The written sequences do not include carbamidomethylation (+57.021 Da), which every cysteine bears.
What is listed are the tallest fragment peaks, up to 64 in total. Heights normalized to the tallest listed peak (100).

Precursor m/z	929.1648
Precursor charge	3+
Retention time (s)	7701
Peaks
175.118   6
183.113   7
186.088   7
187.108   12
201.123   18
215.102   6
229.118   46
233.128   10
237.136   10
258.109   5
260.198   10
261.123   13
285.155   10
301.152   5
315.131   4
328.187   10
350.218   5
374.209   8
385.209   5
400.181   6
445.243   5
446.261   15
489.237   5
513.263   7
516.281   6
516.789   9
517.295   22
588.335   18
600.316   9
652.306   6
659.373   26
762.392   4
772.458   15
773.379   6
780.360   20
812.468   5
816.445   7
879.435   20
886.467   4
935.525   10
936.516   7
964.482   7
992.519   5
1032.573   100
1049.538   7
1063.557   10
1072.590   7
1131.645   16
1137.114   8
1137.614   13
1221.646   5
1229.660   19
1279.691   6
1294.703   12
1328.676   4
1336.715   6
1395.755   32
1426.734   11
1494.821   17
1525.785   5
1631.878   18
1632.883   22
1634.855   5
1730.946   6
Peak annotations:
* 260.198 = y2 +LK
* 446.261 = y4 +GE
* 517.295 = y5 +A
* 588.335 = y6 +A
* 659.373 = y7 +A
* 772.458 = y8 +I
* 935.525 = y9 +Y
* 1032.573 = y10 +P
* 516.789 = y10^2
* 1131.645 = y11 +V
* 1294.703 = y12 +Y
* 1395.755 = y13 +T
* 1494.821 = y14 +V
* 1631.878 = y15 +H
* 816.445 = y15^2
* 1730.946 = y16 +V
* 1072.590 = y20^2
* 1137.114 = y21^2 +E
* 1229.660 = y23^2 +GQ
* 229.118 = b2 +ID
* 328.187 = b3 +V
* 385.209 = b4 +G
* 513.263 = b5 +Q
* 201.123 = a2
* 186.088 = internal GQ
* 187.108 = internal SV
* 215.102 = internal DV
* 233.128 = internal PY-CO
* 237.136 = internal VH
* 258.109 = internal QE
* 261.123 = internal PY
* 285.155 = internal VGQ
* 301.152 = internal NSV
* 315.131 = internal GQE
* 350.218 = internal LVH
* 374.209 = internal PYI
* 400.181 = internal DVGQ
* 445.243 = internal PYIA
* 516.281 = internal PYIAA
* 1137.614 = y21^2 M+1
* 1632.883 = y15 M+1
First choice: IDVGQENSVLVHVTYVPYIAAAGELK (moderate) or LDVGQENSVLVHVTYVPYIAAAGELK (very low)
Measured neutral mass: 2784.473 Da

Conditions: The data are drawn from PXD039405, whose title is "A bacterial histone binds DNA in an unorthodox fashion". Recorded for this sample: organism: Bdellovibrio bacteriovorus; material: cells; extract: whole cell extract; method: Q Exactive, HCD, 120 min gradient. The proteins were cleaved with trypsin. Fragment ions were generated by HCD.